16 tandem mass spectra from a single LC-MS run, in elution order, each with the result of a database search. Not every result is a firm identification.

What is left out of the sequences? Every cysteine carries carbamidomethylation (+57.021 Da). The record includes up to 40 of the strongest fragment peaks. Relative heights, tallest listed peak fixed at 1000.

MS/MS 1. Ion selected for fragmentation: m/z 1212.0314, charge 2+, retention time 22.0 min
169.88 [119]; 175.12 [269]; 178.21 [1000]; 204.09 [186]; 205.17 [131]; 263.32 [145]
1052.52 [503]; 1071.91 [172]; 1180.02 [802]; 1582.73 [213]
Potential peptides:
- SYKM[+15.9949]ADEAGSEADHEGTHSTKR (prob. 60%)
Fragment annotation: 175.12: y1, 1052.52: y9, 1180.02: p-CH4SO^2, 1582.73: y15

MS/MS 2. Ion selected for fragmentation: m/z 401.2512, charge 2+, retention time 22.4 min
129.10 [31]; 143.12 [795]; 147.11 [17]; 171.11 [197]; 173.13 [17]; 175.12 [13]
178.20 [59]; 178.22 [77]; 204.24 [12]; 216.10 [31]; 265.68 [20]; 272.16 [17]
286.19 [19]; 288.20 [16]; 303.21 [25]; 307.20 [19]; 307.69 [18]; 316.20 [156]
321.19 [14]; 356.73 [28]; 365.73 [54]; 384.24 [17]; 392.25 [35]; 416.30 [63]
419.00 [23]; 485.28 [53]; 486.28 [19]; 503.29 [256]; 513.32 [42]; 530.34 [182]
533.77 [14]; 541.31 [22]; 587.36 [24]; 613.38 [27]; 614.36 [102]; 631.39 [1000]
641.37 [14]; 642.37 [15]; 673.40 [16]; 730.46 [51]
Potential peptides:
- AVTNLRK (prob. 99%)
Mods: none
Theoretical neutral mass: 800.4868 Da
Explained intensity: 83%
Backbone bonds with an ion: 6 of 6
Protein match: Serotransferrin (TF, A0A5K1UJL3)
Taxon: Macaca mulatta
Fragment annotation: 129.10: y1-H2O, 143.12: a2, 147.11: y1, 171.11: b2, 216.10: internal TN, 265.68: y4^2, 272.16: b3, 286.19: y2-NH3, 303.21: y2, 307.20: y5-H2O^2, 307.69: y5-NH3^2, 316.20: y5^2, 356.73: y6-H2O^2, 365.73: y6^2, 384.24: internal NLR, 392.25: p-H2O^2, 416.30: y3, 485.28: internal TNLR, 513.32: y4-NH3, 530.34: y4, 613.38: y5-H2O, 614.36: y5-NH3, 631.39: y5, 730.46: y6

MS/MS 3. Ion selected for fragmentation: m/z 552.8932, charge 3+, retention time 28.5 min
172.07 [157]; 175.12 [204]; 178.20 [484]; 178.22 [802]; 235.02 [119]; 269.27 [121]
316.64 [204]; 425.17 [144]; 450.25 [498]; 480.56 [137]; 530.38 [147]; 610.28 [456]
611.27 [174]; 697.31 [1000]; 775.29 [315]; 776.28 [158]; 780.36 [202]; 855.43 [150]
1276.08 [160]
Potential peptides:
- GFHCSADGQSCFQR (prob. 90%)
Mods: only the fixed ones
Theoretical neutral mass: 1655.6569 Da
Explained intensity: 44%
Backbone bonds with an ion: 5 of 13
Fragment annotation: 175.12: y1, 450.25: y3, 610.28: y4, 697.31: y5, 775.29: b7

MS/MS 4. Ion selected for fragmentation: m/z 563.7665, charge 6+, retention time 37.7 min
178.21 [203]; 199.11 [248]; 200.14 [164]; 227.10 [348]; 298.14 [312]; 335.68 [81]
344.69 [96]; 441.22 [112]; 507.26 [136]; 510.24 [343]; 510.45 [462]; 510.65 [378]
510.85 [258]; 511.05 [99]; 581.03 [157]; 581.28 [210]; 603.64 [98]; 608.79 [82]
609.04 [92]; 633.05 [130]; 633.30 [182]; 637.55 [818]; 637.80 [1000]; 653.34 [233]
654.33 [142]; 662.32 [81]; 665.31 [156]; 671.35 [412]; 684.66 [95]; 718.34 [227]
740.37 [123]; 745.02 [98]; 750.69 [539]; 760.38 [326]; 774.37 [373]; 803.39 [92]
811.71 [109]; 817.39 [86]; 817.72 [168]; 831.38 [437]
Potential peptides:
- NLREGTCPEAPTDECKPVKWCALSHHER (prob. 90%)
Mods: only the fixed ones
Theoretical neutral mass: 3376.5499 Da
Explained intensity: 41%
Backbone bonds with an ion: 11 of 27
Fragment annotation: 200.14: a2, 298.14: internal PEA, 441.22: y3, 507.26: y12^3, 653.34: b6-H2O, 662.32: y10^2, 665.31: y5, 671.35: b6, 684.66: y16^3, 718.34: y17^3, 750.69: y18^3, 760.38: y12^2, 774.37: y19^3, 803.39: a7, 817.39: y20^3, 817.72: y20^3 M+1, 831.38: b7

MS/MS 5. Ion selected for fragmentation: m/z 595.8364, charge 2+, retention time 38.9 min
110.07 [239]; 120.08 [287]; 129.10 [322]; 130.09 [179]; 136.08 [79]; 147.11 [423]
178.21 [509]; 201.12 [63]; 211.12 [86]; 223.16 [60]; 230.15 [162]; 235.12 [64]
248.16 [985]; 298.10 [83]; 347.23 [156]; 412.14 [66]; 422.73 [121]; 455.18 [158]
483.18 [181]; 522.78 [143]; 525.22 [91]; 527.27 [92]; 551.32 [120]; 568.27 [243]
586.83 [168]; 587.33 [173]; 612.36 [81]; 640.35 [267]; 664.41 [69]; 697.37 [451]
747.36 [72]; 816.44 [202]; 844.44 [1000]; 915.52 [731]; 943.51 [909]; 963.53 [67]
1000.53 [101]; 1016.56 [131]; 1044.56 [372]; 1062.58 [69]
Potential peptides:
- ARNNALGFVTK (prob. 99%)
Mods: none
Theoretical neutral mass: 1189.6568 Da
Explained intensity: 79%
Backbone bonds with an ion: 7 of 10
Fragment annotation: 120.08: imm(F), 129.10: y1-H2O, 130.09: y1-NH3, 147.11: y1, 201.12: internal VT, 211.12: b2-NH3, 230.15: y2-H2O, 248.16: y2, 347.23: y3, 422.73: b8^2, 522.78: b10^2, 527.27: b5, 551.32: y5, 586.83: p-H2O^2, 587.33: p-NH3^2, 612.36: a6, 640.35: b6, 664.41: y6, 697.37: b7, 816.44: a8, 844.44: b8, 915.52: a9, 943.51: b9, 963.53: y9, 1016.56: a10, 1044.56: b10

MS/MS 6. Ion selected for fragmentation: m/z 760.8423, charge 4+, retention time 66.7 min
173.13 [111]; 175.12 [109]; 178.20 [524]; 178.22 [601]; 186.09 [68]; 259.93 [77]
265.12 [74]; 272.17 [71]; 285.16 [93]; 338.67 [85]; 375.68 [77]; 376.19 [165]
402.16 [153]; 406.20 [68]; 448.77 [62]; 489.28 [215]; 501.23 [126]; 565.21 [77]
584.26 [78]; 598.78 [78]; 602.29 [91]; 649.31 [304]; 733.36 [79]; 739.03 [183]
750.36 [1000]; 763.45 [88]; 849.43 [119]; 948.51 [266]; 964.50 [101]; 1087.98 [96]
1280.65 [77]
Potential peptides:
- SGEQVTYTCATNYKMDGPSTVTCINSR (prob. 90%)
Mods: only the fixed ones
Theoretical neutral mass: 3039.3372 Da
Explained intensity: 44%
Backbone bonds with an ion: 8 of 26
Fragment annotation: 175.12: y1, 265.12: internal TY, 375.68: y6^2, 376.19: y3, 402.16: b4, 489.28: y4, 501.23: b5, 649.31: y5, 750.36: y6, 849.43: y7

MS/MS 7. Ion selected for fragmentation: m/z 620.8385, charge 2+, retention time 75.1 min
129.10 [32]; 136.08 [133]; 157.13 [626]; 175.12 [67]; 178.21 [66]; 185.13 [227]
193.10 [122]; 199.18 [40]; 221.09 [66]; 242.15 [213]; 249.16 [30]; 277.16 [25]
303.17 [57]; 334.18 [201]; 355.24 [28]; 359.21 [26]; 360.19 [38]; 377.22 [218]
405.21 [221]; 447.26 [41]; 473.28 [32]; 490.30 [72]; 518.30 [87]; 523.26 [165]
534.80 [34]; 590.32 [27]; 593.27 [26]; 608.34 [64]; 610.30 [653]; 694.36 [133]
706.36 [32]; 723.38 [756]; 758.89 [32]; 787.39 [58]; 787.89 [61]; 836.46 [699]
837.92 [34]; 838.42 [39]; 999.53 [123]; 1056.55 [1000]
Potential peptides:
- AIGYLISGYQR (prob. 99%)
Mods: none
Theoretical neutral mass: 1239.6612 Da
Explained intensity: 88%
Backbone bonds with an ion: 7 of 10
Protein match: PZP alpha-2-macroglobulin like (LOC100430319, A0A1D5QF45)
Taxon: Macaca mulatta
Fragment annotation: 136.08: imm(Y), 157.13: a2, 175.12: y1, 185.13: b2, 193.10: internal GY-CO, 221.09: internal GY, 242.15: b3, 249.16: internal YL-CO, 277.16: internal YL, 334.18: internal IGY, 377.22: a4, 405.21: b4, 447.26: internal IGYL, 490.30: a5, 518.30: b5, 523.26: y4, 593.27: y5-NH3, 610.30: y5, 706.36: y6-NH3, 723.38: y6, 836.46: y7, 999.53: y8, 1056.55: y9

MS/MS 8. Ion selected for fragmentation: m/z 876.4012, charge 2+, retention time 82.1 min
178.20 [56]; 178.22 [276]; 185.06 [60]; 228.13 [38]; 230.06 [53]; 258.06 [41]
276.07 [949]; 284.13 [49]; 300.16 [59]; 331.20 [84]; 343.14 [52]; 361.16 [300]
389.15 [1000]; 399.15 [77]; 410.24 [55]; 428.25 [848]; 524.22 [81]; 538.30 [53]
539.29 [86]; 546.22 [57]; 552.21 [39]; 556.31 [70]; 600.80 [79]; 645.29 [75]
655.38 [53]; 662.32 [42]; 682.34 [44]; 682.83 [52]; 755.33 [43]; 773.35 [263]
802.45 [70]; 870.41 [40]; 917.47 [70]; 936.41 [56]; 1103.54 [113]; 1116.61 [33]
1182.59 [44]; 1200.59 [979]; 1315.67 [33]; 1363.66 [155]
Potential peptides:
- CDIYPGEDFVQPPSK (prob. 99%)
Mods: only the fixed ones
Theoretical neutral mass: 1750.7872 Da
Explained intensity: 83%
Backbone bonds with an ion: 10 of 14
Protein match: Cystatin kininogen-type domain-containing protein (KNG1, G7MK69)
Taxon: Macaca mulatta
Fragment annotation: 228.13: internal VQ, 258.06: b2-H2O, 276.07: b2, 284.13: internal PGE, 331.20: y3, 361.16: a3, 389.15: b3, 399.15: internal PGED, 410.24: y4-H2O, 428.25: y4, 524.22: a4, 538.30: y5-H2O, 539.29: y5-NH3, 546.22: internal PGEDF, 552.21: b4, 556.31: y5, 600.80: y11^2, 645.29: internal PGEDFV, 655.38: y6, 682.34: y12^2, 802.45: y7, 917.47: y8, 1103.54: y10, 1182.59: y11-H2O, 1200.59: y11, 1363.66: y12

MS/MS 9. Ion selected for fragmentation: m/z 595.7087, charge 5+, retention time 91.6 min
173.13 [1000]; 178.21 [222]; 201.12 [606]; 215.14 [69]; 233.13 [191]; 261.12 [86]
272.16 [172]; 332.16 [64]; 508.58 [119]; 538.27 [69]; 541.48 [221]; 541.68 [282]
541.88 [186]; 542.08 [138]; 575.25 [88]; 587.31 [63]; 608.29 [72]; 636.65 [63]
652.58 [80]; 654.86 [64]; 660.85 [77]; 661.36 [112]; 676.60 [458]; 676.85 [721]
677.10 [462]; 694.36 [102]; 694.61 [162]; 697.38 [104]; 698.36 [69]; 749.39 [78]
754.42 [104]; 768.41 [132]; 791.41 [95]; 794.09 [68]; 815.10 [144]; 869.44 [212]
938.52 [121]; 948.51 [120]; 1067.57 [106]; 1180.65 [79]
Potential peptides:
- SLAPYAQDAQEKLNHQLEGLAFQM[+15.9949]KK (prob. 90%)
Mods: oxidation on M24
Theoretical neutral mass: 2973.5018 Da
Explained intensity: 55%
Backbone bonds with an ion: 11 of 25
Fragment annotation: 173.13: a2, 201.12: b2, 233.13: y5^3, 261.12: internal PY, 272.16: b3, 332.16: internal APY, 541.48: y23^5, 541.68: y23^5 M+1, 541.88: y23^5 M+2, 542.08: y23^5 M+3, 575.25: internal PYAQD, 654.86: y11^2, 697.38: y5, 768.41: y6, 791.41: y20^3, 815.10: y21^3, 869.44: y22^3, 938.52: y8, 1067.57: y9, 1180.65: y10

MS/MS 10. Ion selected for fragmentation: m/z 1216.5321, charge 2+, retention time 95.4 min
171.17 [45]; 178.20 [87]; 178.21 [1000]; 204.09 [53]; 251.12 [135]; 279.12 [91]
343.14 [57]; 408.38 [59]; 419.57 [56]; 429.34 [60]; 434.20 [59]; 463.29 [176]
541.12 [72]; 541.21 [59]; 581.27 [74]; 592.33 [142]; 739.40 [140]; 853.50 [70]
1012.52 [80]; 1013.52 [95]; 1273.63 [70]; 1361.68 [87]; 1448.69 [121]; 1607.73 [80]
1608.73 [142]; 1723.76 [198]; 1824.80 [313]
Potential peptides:
- MFGSSVTDCSSNFCLFESKTK (prob. 90%)
Mods: only the fixed ones
Theoretical neutral mass: 2431.0494 Da
Explained intensity: 32%
Backbone bonds with an ion: 7 of 20
Fragment annotation: 251.12: a2, 279.12: b2, 463.29: y4, 592.33: y5, 739.40: y6, 1012.52: y8, 1013.52: y8 M+1, 1273.63: y10, 1607.73: y13, 1608.73: y13 M+1

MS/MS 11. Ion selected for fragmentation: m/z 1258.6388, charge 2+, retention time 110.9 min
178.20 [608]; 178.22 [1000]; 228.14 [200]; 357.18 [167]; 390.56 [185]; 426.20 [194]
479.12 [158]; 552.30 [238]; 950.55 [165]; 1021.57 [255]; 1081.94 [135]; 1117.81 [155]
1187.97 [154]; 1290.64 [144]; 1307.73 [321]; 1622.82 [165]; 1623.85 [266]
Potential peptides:
- VQESLSSYWESAKAAAQKLYEK (prob. 90%)
Mods: none
Theoretical neutral mass: 2515.2595 Da
Explained intensity: 30%
Backbone bonds with an ion: 5 of 21
Fragment annotation: 228.14: b2, 357.18: b3, 426.20: b4-H2O, 552.30: y4, 1021.57: y9, 1307.73: y12

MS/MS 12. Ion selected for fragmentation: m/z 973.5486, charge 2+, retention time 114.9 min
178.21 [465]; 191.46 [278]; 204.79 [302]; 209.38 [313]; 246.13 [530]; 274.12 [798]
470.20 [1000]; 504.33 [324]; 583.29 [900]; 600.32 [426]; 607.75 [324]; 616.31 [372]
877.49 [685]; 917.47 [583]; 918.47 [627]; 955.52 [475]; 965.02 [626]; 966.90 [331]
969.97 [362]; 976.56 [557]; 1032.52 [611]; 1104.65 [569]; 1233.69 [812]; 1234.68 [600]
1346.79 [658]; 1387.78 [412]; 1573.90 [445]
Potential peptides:
- CLVNLIEKVASYGVKPR (prob. 90%)
Mods: only the fixed ones
Theoretical neutral mass: 1945.0819 Da
Explained intensity: 56%
Backbone bonds with an ion: 7 of 16
Fragment annotation: 246.13: a2, 274.12: b2, 470.20: b4-NH3, 583.29: b5-NH3, 600.32: b5, 877.49: y8, 965.02: p-NH3^2, 976.56: y9, 1104.65: y10, 1233.69: y11, 1346.79: y12, 1573.90: y14

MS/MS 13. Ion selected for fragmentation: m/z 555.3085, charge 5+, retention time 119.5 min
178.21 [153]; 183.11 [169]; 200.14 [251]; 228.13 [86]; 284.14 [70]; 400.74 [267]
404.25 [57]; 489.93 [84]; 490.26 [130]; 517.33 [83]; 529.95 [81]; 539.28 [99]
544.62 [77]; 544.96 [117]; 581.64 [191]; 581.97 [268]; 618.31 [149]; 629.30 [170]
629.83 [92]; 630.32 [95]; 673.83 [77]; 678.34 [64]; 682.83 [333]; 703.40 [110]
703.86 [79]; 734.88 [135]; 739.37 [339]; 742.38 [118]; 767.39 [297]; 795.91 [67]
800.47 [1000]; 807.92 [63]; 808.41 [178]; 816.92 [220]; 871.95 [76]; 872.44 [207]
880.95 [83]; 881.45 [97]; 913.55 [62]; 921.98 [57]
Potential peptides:
- QVPAHARDFHVNLFQVLPWLKEK (prob. 90%)
Mods: none
Theoretical neutral mass: 2771.5024 Da
Explained intensity: 51%
Backbone bonds with an ion: 8 of 22
Fragment annotation: 200.14: a2, 228.13: b2, 284.14: internal PW, 400.74: y6^2, 404.25: y3, 517.33: y4, 544.96: b14^3, 629.83: b11^2, 678.34: b12-NH3^2, 734.88: b13-NH3^2, 800.47: y6, 807.92: b14-H2O^2, 808.41: b14-NH3^2, 816.92: b14^2, 871.95: b15-H2O^2, 872.44: b15-NH3^2, 880.95: b15^2, 881.45: b15^2 M+1, 913.55: y7, 921.98: b16-NH3^2

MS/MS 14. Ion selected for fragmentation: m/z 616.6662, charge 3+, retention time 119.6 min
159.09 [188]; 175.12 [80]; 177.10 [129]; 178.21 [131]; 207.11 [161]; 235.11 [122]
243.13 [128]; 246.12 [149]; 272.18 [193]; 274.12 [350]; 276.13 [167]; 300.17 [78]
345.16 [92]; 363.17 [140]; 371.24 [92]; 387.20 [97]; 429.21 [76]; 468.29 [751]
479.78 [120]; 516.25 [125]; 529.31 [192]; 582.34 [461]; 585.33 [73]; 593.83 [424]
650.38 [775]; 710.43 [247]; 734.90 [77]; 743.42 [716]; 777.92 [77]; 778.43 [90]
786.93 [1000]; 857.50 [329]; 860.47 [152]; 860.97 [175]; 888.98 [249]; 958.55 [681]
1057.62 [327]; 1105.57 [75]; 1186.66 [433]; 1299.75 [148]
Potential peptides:
- AGFSWIEVTFKNPPVR (prob. 99%)
Mods: none
Theoretical neutral mass: 1846.9730 Da
Explained intensity: 96%
Backbone bonds with an ion: 14 of 15
Fragment annotation: 159.09: imm(W), 175.12: y1, 207.11: internal FS-CO, 235.11: internal FS, 243.13: internal IE, 246.12: internal SW-CO, 272.18: internal WI-CO, 274.12: internal SW, 276.13: b3, 300.17: internal WI, 345.16: b4-H2O, 363.17: b4, 371.24: y3, 387.20: internal SWI, 429.21: internal WIE, 468.29: y4, 479.78: y8^2, 516.25: internal SWIE, 529.31: y9^2, 582.34: y5, 593.83: y10^2, 650.38: y11^2, 710.43: y6, 734.90: y12-NH3^2, 743.42: y12^2, 777.92: y13-H2O^2, 778.43: y13-H2O^2 M+1, 786.93: y13^2, 857.50: y7, 860.47: y14^2, 860.97: y14^2 M+1, 888.98: y15^2, 958.55: y8, 1057.62: y9, 1186.66: y10, 1299.75: y11

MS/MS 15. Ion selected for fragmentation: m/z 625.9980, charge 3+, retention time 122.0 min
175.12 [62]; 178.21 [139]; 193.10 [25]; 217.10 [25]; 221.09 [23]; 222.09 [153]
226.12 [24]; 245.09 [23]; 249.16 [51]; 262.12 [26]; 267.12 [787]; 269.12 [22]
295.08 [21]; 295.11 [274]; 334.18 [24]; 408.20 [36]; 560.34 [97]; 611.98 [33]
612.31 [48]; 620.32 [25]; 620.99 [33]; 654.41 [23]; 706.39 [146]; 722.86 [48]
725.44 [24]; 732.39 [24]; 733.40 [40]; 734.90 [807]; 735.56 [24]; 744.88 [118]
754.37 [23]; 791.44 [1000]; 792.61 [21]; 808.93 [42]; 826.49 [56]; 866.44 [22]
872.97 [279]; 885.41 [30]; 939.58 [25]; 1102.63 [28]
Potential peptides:
- MYLGYEYITAIRNLR (prob. 90%)
Mods: none
Theoretical neutral mass: 1874.9713 Da
Explained intensity: 79%
Backbone bonds with an ion: 6 of 14
Fragment annotation: 175.12: y1, 193.10: internal GY-CO, 221.09: internal GY, 267.12: a2, 295.11: b2, 334.18: internal YLG, 408.20: b3, 560.34: y9^2, 620.32: p-NH3^3, 706.39: y11^2, 725.44: y6-NH3, 734.90: y12^2, 791.44: y13^2, 826.49: y7-NH3, 872.97: y14^2, 939.58: y8-NH3, 1102.63: y9-NH3

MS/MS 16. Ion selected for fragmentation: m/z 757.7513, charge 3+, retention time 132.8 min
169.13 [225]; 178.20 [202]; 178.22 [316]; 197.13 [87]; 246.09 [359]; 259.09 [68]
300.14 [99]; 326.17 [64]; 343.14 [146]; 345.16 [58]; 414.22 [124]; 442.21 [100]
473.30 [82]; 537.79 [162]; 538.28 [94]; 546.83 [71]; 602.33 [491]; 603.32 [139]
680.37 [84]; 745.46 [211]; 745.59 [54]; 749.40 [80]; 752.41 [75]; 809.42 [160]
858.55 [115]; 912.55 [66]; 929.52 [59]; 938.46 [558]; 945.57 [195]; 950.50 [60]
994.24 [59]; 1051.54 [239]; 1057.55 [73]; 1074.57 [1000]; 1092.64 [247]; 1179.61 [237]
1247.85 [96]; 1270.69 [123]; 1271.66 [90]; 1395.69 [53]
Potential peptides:
- [-17.0265]-QIRGLEEELQFSLGSKINVK (prob. 90%)
Mods: cyclisation to pyroglutamate on the N-terminus
Theoretical neutral mass: 2270.2270 Da
Explained intensity: 42%
Backbone bonds with an ion: 9 of 19
Fragment annotation: 197.13: a2, 259.09: internal EE, 473.30: y4, 546.83: y10^2, 602.33: y11-NH3^2, 680.37: b6, 745.46: y7, 809.42: b7, 858.55: y8, 938.46: b8, 945.57: y9, 1051.54: b9, 1092.64: y10, 1179.61: b10, 1395.69: b12-H2O
Probably co-isolated: MNPVPDLFPPNFK, charge 2, m/z 758.39; its peaks: 246.09: b2, 343.14: b3, 442.21: b4, 749.40: y6, 1074.57: y9, 1270.69: y11

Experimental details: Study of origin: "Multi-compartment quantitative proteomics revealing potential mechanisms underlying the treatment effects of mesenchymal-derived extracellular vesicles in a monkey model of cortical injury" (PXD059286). The sample material stems from Macaca mulatta. High Select depletion of abundant plasma proteins, detergent-cocktail extraction, precipitation and on-pellet trypsin digestion (SEPOD); nano-LC on 65 cm CSH C18 column, 180 min gradient, Orbitrap Fusion Lumos DDA, 240k MS1, HCD MS2 in Orbitrap. Sample details: material: depleted plasma; health: cortical injury of primary motor cortex; time: 14 days after injury (before second infusion). Digestion protease: trypsin. Instrument and fragmentation method: Orbitrap Fusion Lumos, HCD.